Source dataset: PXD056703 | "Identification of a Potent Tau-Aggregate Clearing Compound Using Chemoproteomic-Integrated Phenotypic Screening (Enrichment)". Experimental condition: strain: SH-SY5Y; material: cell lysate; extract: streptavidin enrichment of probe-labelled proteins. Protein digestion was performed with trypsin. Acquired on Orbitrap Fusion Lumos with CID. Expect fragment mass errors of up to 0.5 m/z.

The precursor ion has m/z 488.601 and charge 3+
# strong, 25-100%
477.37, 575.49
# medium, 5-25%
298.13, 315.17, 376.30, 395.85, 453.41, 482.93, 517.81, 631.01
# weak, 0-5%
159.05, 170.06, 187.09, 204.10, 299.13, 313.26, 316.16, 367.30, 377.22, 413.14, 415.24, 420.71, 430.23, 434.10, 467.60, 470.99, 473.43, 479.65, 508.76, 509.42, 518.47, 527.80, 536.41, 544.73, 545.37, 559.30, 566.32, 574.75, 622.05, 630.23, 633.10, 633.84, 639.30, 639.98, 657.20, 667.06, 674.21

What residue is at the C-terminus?
That is lysine (K).

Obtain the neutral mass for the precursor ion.
With 1.00728 as the proton mass, (m/z − 1.00728) × 3 = 1462.781 Da.

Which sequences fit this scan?
1. WQDEDGK(+229.16)K(+229.16) - 99%

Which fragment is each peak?
| m/z | ion |
|---|---|
| 376.30 | y1 |
| 367.30 | y2^2 |
| 395.85 | y3^2 |
| 453.41 | y4^2 |
| 517.81 | y5^2 |
| 575.49 | y6^2 |
| 639.30 | y7^2 |
| 315.17 | b2 |
| 430.23 | b3 |
| 298.13 | b2-NH3 |
| 377.22 | y1+i |

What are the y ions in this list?
y1, y2, y3, y4, y5, y6 and y7.

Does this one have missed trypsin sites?
The enzyme failed to cut after K7, giving a count of 1.